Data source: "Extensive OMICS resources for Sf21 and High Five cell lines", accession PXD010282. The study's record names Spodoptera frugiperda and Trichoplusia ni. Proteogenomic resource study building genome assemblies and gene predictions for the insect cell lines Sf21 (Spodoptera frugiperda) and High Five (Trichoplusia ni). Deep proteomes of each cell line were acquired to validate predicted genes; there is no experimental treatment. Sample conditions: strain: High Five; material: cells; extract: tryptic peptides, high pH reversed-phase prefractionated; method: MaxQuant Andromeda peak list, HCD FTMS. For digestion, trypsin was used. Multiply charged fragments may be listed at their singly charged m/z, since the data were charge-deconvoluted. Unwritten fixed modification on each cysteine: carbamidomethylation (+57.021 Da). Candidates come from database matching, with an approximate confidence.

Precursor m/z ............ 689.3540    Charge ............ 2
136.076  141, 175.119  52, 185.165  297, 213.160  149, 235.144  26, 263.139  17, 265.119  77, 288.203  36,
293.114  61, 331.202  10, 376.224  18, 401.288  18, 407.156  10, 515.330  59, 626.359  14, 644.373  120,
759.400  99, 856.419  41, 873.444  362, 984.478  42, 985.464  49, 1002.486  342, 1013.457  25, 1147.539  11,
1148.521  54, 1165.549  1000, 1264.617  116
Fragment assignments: 175.119 (y1), 288.203 (y2), 401.288 (y3), 515.330 (y4), 644.373 (y5), 759.400 (y6), 873.444 (y7), 1002.486 (y8), 1165.549 (y9), 1264.617 (y10), 213.160 (b2), 376.224 (b3), 626.359 (y5-H2O), 856.419 (y7-NH3), 984.478 (y8-H2O), 985.464 (y8-NH3), 1147.539 (y9-H2O), 1148.521 (y9-NH3), 185.165 (a2), 235.144 (VY-CO internal), 263.139 (VY internal), 265.119 (YE-CO internal), 293.114 (YE internal), 407.156 (YEN internal), 136.076 (imm(Y))
Call: IVYENDENILR
Confidence: 0.99
Alternatives: none in contention
Mods: none
Theoretical neutral mass: 1376.6936 Da
Error: -0.1 ppm
Bonds covered: 10 of 10
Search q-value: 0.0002
Taxon: Trichoplusia ni
Measured neutral mass: 1376.693 Da
Order not fixed by the main ion series: none